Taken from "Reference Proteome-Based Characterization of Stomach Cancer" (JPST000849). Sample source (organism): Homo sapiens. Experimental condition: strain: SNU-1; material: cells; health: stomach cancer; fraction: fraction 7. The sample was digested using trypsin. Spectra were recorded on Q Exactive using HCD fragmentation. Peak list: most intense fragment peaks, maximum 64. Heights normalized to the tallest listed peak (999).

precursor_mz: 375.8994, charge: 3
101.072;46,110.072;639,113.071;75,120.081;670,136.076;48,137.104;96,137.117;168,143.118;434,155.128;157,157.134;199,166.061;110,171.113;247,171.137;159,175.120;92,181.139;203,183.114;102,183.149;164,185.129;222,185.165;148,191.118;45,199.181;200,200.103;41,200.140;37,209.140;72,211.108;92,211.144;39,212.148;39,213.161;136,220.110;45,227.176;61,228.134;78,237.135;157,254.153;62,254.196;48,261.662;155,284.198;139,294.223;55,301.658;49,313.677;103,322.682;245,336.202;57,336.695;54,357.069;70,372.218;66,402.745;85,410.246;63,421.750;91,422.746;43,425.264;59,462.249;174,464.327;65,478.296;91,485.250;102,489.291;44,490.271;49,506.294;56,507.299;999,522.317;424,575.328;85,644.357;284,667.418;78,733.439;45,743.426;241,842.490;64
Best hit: VALVVHPGTAR(+6) 99%
Modified residues: a heavy SILAC label on R11; Formula: C44[13C]6H86N16O13; Mass error: +0.2 ppm; Intensity explained: 55%; Backbone bonds with an ion: 7 of 10; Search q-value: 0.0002; Protein match: Syntaxin-4 (STX4, Q12846); Species: Homo sapiens; Neutral mass: 1124.676 Da; Residues the ladder does not order: V1-A2, G8-A10
Ion assignments: 507.30 y5, 110.07 immonium H, 143.12 a2, 644.36 y6, 171.11 b2, 322.68 y6(2+), 743.43 y7, 185.13 internal AL, 181.14 y1, 157.13 internal AL-CO, 237.14 internal VH, 185.17 internal LV-CO, 284.20 b3, 213.16 internal LV, 313.68 y6-H2O(2+), 478.30 y9(2+), 421.75 y8(2+), 209.14 internal VH-CO, 372.22 y7(2+), 464.33 b5-H2O, 842.49 y8, 410.25 y4, 254.15 y5(2+), 336.20 internal VVH, 490.27 y5-NH3, 489.29 y5-H2O